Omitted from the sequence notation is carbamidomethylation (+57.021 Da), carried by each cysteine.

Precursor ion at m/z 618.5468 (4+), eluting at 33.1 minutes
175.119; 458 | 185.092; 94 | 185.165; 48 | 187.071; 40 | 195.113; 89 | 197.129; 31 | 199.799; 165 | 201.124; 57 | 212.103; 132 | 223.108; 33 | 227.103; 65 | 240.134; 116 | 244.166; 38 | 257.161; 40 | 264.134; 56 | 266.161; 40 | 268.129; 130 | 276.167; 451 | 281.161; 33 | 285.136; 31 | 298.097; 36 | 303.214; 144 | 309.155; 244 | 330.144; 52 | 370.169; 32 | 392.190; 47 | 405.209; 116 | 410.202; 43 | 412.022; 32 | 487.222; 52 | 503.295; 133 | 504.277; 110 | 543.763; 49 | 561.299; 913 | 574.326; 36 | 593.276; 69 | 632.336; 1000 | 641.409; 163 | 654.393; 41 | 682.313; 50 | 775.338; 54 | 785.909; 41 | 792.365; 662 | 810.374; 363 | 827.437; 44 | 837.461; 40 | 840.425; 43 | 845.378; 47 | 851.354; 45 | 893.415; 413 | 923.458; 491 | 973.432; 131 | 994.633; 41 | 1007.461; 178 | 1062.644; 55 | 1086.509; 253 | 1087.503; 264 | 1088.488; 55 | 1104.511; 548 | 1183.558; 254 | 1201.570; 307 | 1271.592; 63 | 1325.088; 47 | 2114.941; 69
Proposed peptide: HKETGEQIYPSPPNTCAGVETR [near certain]
Theoretical neutral mass: 2470.1547 Da | Mass error: +1.4 ppm | Explained intensity: 68% | Bonds covered: 16 of 21 | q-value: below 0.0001
Peak identities: {"175.119": "y1", "185.092": "int(PS)", "187.071": "int(GE)", "195.113": "int(PP)", "212.103": "int(PN)", "266.161": "b2", "276.167": "y2", "309.155": "int(PPN)", "405.209": "y3", "410.202": "int(PPNT)", "504.277": "y4", "543.763": "b9^2+", "561.299": "y5", "632.336": "y6", "682.313": "b6", "775.338": "y7-NH3", "792.365": "y7", "810.374": "b7", "893.415": "y8", "923.458": "b8", "1007.461": "y9", "1104.511": "y10", "1201.570": "y11"}

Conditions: The sample was sourced from Schistosoma mansoni. Experimental condition: material: esophageal fragment; time: adult, 45 days after mouse infection. The peptides come from proteins digested with trypsin.